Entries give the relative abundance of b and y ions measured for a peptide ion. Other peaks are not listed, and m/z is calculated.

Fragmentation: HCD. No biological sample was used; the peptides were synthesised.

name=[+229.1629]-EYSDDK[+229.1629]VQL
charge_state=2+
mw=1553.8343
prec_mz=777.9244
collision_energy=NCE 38
#Product m/z	RelativeIntensity [%]	label
359.213	74.0	b1
522.276	28.0	b2
598.814	85.0	b6++
609.308	11.0	b3
648.348	68.0	b7++
712.377	75.0	b8++
716.487	66.0	y4
724.335	51.0	b4
831.514	39.0	y5
839.362	100.0	b5
1033.573	21.0	y7
1196.620	28.0	b6
END

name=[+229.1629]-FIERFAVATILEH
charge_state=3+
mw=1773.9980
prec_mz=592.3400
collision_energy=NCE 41
#Product m/z	RelativeIntensity [%]	label
156.077	100.0	y1
285.119	5.0	y2
377.239	4.0	b1
388.237	4.0	b4++
398.203	2.0	y3
461.771	2.0	b5++
490.323	3.0	b2
497.290	5.0	b6++
546.824	7.0	b7++
582.342	19.0	b8++
619.365	13.0	b3
632.866	40.0	b9++
689.408	16.0	b10++
745.950	6.0	b11++
1163.677	2.0	b8
1264.725	5.0	b9
END

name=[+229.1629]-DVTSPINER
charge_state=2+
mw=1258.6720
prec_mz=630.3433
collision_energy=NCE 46
#Product m/z	RelativeIntensity [%]	label
175.119	98.0	y1
304.162	11.0	y2
345.197	100.0	b1
418.204	8.0	y3
444.266	38.0	b2
531.289	4.0	y4
545.313	41.0	b3
628.341	20.0	y5
632.345	79.0	b4
715.373	10.0	y6
729.398	3.0	b5
816.421	10.0	y7
842.482	5.0	b6
915.489	33.0	y8
956.525	2.0	b7
END